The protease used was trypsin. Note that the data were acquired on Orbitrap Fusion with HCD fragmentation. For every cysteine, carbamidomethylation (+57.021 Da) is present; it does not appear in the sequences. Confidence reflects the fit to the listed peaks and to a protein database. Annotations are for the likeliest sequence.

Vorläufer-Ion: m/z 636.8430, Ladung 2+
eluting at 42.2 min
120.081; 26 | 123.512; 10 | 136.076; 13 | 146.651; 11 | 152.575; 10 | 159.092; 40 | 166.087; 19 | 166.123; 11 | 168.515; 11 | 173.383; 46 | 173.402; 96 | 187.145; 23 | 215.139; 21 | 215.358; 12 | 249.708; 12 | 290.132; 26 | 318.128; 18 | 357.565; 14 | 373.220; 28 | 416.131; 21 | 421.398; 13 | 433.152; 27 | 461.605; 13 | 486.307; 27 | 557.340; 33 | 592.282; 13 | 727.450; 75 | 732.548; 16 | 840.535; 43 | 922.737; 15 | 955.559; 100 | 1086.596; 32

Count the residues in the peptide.
Length: 11 residues.

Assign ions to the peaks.
373.22 is y3+ +PTR, 486.31 is y4+ +L, 557.34 is y5+ +A, 727.45 is y7+ +GL, 840.54 is y8+ +L, 955.56 is y9+ +N(+0.98), 1086.60 is y10+ +M, 318.13 is b2+ +WM, 433.15 is b3+ +N(+0.98), 416.13 is b3-NH3+, 290.13 is a2+, 159.09 is imm W

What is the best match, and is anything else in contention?
#1 WMN(+0.98)LGLALPTR, 0.99

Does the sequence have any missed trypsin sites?
There are none.

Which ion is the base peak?
m/z 955.559 is labelled y9+, which refers to the last 9 residues (NLGLALPTR), charge 1+.